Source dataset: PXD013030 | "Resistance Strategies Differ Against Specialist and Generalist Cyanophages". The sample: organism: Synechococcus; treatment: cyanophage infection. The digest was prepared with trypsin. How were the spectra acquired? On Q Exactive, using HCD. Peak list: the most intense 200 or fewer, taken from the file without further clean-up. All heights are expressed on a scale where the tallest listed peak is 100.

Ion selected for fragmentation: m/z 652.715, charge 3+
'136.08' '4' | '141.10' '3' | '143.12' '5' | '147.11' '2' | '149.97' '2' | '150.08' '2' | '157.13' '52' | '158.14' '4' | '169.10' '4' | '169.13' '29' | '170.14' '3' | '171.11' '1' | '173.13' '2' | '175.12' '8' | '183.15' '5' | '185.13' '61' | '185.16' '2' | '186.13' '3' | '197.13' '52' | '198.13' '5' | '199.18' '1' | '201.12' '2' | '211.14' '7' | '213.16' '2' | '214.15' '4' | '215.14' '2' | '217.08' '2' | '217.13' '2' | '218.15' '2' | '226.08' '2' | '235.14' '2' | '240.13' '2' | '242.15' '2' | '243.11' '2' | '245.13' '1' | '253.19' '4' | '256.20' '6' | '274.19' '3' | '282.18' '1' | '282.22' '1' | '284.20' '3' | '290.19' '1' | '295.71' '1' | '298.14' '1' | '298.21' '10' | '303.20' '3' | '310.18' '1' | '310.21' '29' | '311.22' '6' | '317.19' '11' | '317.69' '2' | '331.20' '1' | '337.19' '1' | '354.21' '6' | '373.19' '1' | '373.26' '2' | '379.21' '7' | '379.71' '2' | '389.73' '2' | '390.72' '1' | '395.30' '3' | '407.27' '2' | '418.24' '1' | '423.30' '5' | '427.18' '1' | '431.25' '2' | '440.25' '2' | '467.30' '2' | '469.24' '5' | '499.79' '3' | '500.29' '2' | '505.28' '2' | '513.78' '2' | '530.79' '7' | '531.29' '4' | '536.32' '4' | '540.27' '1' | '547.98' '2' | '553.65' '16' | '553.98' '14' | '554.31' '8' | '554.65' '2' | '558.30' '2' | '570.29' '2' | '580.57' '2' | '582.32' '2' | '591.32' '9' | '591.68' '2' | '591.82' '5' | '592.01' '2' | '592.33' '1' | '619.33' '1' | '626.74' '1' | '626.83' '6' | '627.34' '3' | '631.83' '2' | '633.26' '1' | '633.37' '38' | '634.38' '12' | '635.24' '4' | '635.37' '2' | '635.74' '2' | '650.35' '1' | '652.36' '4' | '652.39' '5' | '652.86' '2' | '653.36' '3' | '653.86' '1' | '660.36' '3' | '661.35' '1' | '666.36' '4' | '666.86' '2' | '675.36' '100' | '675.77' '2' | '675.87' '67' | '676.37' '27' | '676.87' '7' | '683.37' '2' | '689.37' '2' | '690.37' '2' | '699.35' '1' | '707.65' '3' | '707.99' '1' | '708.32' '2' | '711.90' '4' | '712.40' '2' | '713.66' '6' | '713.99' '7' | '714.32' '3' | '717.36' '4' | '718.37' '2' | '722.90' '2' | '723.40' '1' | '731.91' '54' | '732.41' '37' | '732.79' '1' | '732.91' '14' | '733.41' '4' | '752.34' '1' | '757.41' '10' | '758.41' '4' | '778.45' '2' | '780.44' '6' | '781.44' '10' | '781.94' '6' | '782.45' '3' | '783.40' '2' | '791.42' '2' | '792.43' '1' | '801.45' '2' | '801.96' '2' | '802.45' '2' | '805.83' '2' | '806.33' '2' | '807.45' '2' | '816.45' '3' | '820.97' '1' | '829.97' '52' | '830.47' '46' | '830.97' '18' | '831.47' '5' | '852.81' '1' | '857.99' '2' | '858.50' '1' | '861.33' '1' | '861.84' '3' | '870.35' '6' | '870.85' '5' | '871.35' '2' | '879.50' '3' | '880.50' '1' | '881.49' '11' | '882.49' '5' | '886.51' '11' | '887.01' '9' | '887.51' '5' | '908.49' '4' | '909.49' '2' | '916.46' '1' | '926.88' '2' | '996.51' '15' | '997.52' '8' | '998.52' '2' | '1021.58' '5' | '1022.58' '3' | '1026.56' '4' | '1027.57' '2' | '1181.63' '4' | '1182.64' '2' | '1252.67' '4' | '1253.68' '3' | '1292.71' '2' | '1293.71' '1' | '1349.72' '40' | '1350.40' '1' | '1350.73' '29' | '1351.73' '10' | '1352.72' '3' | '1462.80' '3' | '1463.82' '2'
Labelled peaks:
- 136.08: imm. Y
- 141.10: internal PA-CO
- 157.13: a2
- 158.14: a2 13C
- 169.10: internal PA
- 169.13: internal PV-CO
- 170.14: internal PV-CO 13C
- 175.12: y1
- 183.15: internal LP-CO
- 185.13: b2
- 185.16: internal VL-CO
- 186.13: b2 13C
- 197.13: internal PV
- 198.13: internal PV 13C
- 211.14: internal LP
- 213.16: internal VL
- 217.08: internal DT
- 217.13: internal FP-CO
- 245.13: internal FP
- 274.19: y2
- 282.18: internal LPA
- 298.21: b3
- 310.21: internal LPV
- 311.22: internal LPV 13C
- 317.19: y5++
- 317.69: y5++ 13C
- 354.21: internal PAK(+57.02)
- 373.26: y3
- 390.72: y6++
- 407.27: internal PVLP
- 423.30: internal ILPV
- 467.30: internal LPAK(+57.02)
- 469.24: internal PAK(+57.02)D
- 536.32: y4
- 553.65: y14+++
- 553.98: y14+++ 13C
- 554.31: y14+++ 13C2
- 554.65: y14+++ 13C3
- 570.29: internal PAK(+57.02)DT
- 582.32: y9-H2O++
- 591.32: y9++
- 591.82: y9++ 13C
- 592.33: y9++ 13C2
- 626.83: y10++
- 627.34: y10++ 13C
- 633.37: y5
- 634.38: y5 13C
- 666.36: y11-H2O++
- 666.86: y11-H2O++ 13C
- 675.36: y11++
- 675.87: y11++ 13C
- 676.37: y11++ 13C2
- 676.87: y11++ 13C3
- 717.36: internal PAK(+57.02)DTF
- 722.90: y12-H2O++
- 723.40: y12-H2O++ 13C
- 731.91: y12++
- 732.41: y12++ 13C
- 732.91: y12++ 13C2
- 733.41: y12++ 13C3
- 780.44: y6
- 781.44: y13++
- 781.94: y13++ 13C
- 782.45: y13++ 13C2
- 820.97: y14-H2O++
- 829.97: y14++
- 830.47: y14++ 13C
- 830.97: y14++ 13C2
- 831.47: y14++ 13C3
- 881.49: y7
- 882.49: y7 13C
- 886.51: y15++
- 887.01: y15++ 13C
- 887.51: y15++ 13C2
- 996.51: y8
- 997.52: y8 13C
- 998.52: y8 13C2
- 1181.63: y9
- 1182.64: y9 13C
- 1252.67: y10
- 1253.68: y10 13C
- 1349.72: y11
- 1350.73: y11 13C
- 1351.73: y11 13C2
- 1462.80: y12
- 1463.82: y12 13C
Top hit: AILPVLPAK(+57.02)DTFPYVVR
Est. probability: 90%
Lower-ranked matches: none
Modified residues: carbamidomethylation on K9
Share of listed intensity explained: 80%
Bonds covered: 15 of 16
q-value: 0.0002